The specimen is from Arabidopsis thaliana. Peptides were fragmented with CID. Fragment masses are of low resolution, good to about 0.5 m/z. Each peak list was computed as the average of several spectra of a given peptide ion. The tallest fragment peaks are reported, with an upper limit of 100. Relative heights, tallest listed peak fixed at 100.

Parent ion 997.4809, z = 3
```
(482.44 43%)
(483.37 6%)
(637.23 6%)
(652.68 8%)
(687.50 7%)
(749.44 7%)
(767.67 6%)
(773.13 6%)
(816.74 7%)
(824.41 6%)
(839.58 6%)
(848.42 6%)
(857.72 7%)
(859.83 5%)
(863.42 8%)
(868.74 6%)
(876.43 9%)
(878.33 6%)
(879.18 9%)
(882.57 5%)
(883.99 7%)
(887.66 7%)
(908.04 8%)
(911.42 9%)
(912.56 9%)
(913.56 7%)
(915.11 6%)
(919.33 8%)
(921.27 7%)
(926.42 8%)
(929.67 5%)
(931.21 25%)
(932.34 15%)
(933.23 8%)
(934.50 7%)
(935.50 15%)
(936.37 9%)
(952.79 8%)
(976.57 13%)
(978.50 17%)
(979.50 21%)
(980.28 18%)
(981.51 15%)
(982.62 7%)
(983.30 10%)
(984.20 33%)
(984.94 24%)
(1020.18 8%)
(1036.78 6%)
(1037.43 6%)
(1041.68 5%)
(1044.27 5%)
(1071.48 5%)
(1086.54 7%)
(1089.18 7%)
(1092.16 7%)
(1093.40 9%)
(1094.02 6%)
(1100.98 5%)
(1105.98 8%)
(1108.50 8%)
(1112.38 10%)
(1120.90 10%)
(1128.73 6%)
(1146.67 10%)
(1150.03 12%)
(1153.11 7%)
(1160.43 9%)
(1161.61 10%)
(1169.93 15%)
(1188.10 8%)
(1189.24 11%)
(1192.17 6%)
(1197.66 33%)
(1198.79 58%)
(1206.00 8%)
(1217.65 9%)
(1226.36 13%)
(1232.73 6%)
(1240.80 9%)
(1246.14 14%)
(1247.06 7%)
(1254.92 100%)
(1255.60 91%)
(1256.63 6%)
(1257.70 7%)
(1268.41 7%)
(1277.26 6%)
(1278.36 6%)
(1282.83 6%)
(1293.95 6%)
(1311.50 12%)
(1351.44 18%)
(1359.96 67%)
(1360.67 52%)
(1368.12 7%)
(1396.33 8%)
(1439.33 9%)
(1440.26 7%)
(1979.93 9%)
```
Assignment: (me2)-Q(pyro)IVAIEGAHVPVLES(ph)EDEDEDGLPIPK (moderate, 65%)
Fragment annotation: y9 = 983.30; y10 = 1112.38; b16 2+ = 882.57; y25-H2O 2+ = 1360.67; b17-H2O 2+ = 931.21; a12 = 1197.66